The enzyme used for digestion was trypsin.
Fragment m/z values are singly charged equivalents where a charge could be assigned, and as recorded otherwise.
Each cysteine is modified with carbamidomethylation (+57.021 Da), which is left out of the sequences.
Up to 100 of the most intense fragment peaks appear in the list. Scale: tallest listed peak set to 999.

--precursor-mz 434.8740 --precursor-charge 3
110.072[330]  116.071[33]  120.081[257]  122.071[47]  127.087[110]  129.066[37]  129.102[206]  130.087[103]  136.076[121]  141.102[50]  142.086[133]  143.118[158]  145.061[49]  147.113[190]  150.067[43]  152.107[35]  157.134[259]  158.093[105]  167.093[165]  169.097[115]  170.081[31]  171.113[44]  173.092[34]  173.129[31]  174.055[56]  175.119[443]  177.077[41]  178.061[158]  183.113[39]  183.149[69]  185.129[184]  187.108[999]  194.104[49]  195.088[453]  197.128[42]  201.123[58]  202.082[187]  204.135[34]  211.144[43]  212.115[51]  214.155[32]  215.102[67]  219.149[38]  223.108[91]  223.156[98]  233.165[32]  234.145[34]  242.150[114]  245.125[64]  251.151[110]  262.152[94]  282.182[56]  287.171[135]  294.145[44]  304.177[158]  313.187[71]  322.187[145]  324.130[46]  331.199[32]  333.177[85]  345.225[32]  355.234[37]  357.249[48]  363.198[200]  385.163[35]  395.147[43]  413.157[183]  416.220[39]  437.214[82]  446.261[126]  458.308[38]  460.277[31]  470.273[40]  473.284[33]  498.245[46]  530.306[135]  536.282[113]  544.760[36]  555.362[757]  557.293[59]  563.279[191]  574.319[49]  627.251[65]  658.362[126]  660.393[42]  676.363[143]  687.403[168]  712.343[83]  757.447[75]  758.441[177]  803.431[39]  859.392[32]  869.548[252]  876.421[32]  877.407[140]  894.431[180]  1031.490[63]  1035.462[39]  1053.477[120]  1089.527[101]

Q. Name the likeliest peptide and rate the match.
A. {"DVGHW(diox)LEATSR": "fairly high"}

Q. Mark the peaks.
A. {"110.072": "imm(H)", "158.093": "y1-NH3", "175.119": "y1", "187.108": "a2", "215.102": "b2", "245.125": "y2-NH3", "262.152": "y2", "363.198": "y3", "413.157": "internal GHW(diox)", "544.760": "y9^2", "563.279": "y5", "627.251": "b5", "676.363": "y6", "876.421": "y7-H2O", "877.407": "y7-NH3", "894.431": "y7", "1031.490": "y8"}